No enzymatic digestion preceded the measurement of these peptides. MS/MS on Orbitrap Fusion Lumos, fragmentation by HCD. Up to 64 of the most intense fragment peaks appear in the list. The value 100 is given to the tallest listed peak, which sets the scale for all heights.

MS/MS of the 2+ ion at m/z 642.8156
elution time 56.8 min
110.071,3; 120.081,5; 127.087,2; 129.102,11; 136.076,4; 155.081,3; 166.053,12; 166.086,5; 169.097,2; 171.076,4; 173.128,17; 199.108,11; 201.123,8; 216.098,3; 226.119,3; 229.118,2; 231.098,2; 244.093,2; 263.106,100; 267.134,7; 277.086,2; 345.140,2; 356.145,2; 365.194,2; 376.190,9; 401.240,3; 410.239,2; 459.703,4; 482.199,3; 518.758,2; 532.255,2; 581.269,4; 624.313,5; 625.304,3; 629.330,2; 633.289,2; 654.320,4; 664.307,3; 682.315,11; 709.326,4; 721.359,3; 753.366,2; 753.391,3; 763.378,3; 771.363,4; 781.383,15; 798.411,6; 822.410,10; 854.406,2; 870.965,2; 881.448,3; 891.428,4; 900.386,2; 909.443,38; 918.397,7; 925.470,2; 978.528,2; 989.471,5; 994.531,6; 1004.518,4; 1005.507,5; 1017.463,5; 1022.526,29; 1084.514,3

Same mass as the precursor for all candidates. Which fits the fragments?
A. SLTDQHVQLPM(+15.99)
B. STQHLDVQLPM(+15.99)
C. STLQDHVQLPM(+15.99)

A, that is, SLTDQHVQLPM(+15.99). Matches among the b and y ions: 9 for A, 7 for B and 7 for C.

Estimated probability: 99%
Peak identities:
mz,ion
166.053,y1+
263.106,y2+
376.190,y3+
1084.514,y9+
201.123,b2+
682.315,b6+
781.383,b7+
909.443,b8+
1022.526,b9+
199.108,y2-CH4SO+
664.307,b6-H2O+
763.378,b7-H2O+
891.428,b8-H2O+
1004.518,b9-H2O+
1005.507,b9-NH3+
173.128,a2+
654.320,a6+
753.391,a7+
881.448,a8+
994.531,a9+
216.098,int. DQ-CO
244.093,int. DQ
345.140,int. TDQ
365.194,int. QHV
482.199,int. TDQH
110.071,H immonium